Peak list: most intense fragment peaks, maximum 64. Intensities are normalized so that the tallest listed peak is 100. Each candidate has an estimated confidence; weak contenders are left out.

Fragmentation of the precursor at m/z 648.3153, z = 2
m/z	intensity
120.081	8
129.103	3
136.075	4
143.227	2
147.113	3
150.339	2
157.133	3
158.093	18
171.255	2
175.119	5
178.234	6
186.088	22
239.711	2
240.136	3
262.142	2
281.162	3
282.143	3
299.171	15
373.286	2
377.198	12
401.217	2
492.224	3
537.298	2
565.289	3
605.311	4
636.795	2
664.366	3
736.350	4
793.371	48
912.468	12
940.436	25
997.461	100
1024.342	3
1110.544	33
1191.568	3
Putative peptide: NALGFGMIDAMR
Est. probability: 99%
Not ruled out: none
Modifications: none | Calculated mass: 1294.6162 Da | Precursor mass error: -0.1 ppm | Matched intensity: 83% | Bonds covered: 9 of 11 | Source protein: Enoyl-CoA hydratase domain-containing protein 2, mitochondrial (LOC113508097, A0A7E5X363) | Organism: Trichoplusia ni | Observed mass: 1294.616 Da
Labelled peaks: y1 (175.119); y3 (377.198); y4 (492.224); y5 (605.311); y6 (736.350); y7 (793.371); y8 (940.436); y9 (997.461); y10 (1110.544); b2 (186.088); b3 (299.171); b3-H2O (281.162); b3-NH3 (282.143); a2 (158.093); immonium F (120.081)

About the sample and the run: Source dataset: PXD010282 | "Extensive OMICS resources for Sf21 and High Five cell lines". Species listed for the study: Spodoptera frugiperda and Trichoplusia ni. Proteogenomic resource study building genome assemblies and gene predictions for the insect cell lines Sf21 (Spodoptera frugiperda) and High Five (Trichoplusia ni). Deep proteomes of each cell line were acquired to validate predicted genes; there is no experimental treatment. Experimental condition: strain: High Five; material: cells; extract: tryptic peptides, high pH reversed-phase prefractionated; method: MaxQuant Andromeda peak list, HCD FTMS. The enzyme used for digestion was trypsin. Processing: isotope clusters collapsed and converted to charge 1; other peaks left as measured.